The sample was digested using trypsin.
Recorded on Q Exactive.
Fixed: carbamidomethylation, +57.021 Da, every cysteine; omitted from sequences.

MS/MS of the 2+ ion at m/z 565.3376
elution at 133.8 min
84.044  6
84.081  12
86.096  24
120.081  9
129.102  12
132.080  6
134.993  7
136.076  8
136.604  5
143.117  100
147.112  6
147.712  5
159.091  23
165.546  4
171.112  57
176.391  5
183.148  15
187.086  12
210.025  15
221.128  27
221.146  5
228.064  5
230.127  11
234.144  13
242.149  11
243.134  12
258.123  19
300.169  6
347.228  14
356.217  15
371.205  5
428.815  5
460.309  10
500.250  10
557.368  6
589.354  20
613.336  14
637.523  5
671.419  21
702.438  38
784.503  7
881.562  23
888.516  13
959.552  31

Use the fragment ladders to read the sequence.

The precursor at m/z 565.3376 with charge 2+ has a neutral mass of 1128.661 Da.

Start at 19.018 (water plus a proton) and follow the y series from the C-terminus:
y1 147.112: +128.094 = K
y2 234.144: +87.032 = S
y3 347.228: +113.084 = L/I
y4 460.309: +113.081 = L/I
y5 589.354: +129.045 = E
y6 702.438: +113.084 = L/I
y7 888.516: +186.078 = W
y8 959.552: +71.036 = A
Beyond the last y ion, up to the whole peptide (MH+): 170.12 = a gap that fits A + V, or G + L/I (order open)

In the b series, reading runs from the N-terminus and begins at a proton (1.007):
b2 171.112: +170.105 = a gap that fits A + V, or G + L/I (order open)
b3 242.149: +71.037 = A

The steps fix [gap 170.105]AWLELLSK, where a mass stands for residues that they leave open. Any L could be I.

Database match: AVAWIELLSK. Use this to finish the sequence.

170.105: AV, 170.106 by calculation
Its calculated mass is 1128.654 Da, and the precursor gives 1128.661.

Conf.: 99%
Marked peaks:
147.11: y1 +K
234.14: y2 +S
347.23: y3 +L
460.31: y4 +L
589.35: y5 +E
702.44: y6 +I
888.52: y7 +W
959.55: y8 +A
171.11: b2 +AV
242.15: b3 +A
129.10: y1-H2O
143.12: a2
230.13: int(AW-CO)
243.13: int(IE)
258.12: int(AW)
300.17: int(WI)
356.22: int(IEL)
371.21: int(AWI)
500.25: int(AWIE)
84.04: E-H2O immonium
84.08: K-NH3 immonium
86.10: L/I immonium
159.09: W immonium